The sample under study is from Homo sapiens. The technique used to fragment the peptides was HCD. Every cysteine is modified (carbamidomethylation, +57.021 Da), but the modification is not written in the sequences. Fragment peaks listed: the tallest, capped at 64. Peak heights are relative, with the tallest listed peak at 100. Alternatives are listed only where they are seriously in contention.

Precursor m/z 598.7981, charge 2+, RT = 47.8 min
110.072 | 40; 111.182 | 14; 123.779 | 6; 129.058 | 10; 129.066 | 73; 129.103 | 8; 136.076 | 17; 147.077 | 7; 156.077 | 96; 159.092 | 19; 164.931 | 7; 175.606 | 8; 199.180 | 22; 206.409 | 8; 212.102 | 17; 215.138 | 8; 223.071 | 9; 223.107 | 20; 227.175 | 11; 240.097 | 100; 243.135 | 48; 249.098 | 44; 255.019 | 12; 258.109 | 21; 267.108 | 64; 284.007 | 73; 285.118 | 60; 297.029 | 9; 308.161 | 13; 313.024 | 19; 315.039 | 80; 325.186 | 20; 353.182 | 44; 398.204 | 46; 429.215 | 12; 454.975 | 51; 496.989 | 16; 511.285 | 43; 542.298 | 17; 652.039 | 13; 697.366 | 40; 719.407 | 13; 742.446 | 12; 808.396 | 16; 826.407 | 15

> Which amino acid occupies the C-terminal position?
The residue is histidine (H).

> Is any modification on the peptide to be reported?
Modifications to report: none.

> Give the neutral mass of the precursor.
1195.582 Da, obtained as 2 × (m/z − 1.00728).

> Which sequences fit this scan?
EQIEWLIEH 99%

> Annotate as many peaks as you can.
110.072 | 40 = imm. H; 111.182 | 14 = ?; 123.779 | 6 = ?; 129.058 | 10 = ?; 129.066 | 73 = ?; 129.103 | 8 = ?; 136.076 | 17 = ?; 147.077 | 7 = ?; 156.077 | 96 = y1; 159.092 | 19 = imm. W; 164.931 | 7 = ?; 175.606 | 8 = ?; 199.180 | 22 = int. LI-CO; 206.409 | 8 = ?; 212.102 | 17 = ?; 215.138 | 8 = int. IE-CO; 223.071 | 9 = ?; 223.107 | 20 = ?; 227.175 | 11 = int. LI; 240.097 | 100 = b2-H2O; 243.135 | 48 = int. IE; 249.098 | 44 = ?; 255.019 | 12 = ?; 258.109 | 21 = b2; 267.108 | 64 = y2-H2O; 284.007 | 73 = ?; 285.118 | 60 = y2; 297.029 | 9 = ?; 308.161 | 13 = ?; 313.024 | 19 = ?; 315.039 | 80 = ?; 325.186 | 20 = ?; 353.182 | 44 = b3-H2O; 398.204 | 46 = y3; 429.215 | 12 = int. IEW; 454.975 | 51 = ?; 496.989 | 16 = ?; 511.285 | 43 = y4; 542.298 | 17 = int. IEWL; 652.039 | 13 = ?; 697.366 | 40 = y5; 719.407 | 13 = ?; 742.446 | 12 = ?; 808.396 | 16 = y6-H2O; 826.407 | 15 = y6

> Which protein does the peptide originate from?
Cullin-5 (CUL5, Q93034), residues 755 to 763.

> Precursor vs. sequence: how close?
The calculated m/z comes out at 598.8009, for an error of -4.8 ppm.

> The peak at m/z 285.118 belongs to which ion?
The annotation at m/z 285.118 is y2, which stands for the last 2 residues (EH), charge 1+.

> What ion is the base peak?
m/z 240.097 is assigned as b2-H2O, that is, the first 2 residues (EQ), charge 1+ after loss of water.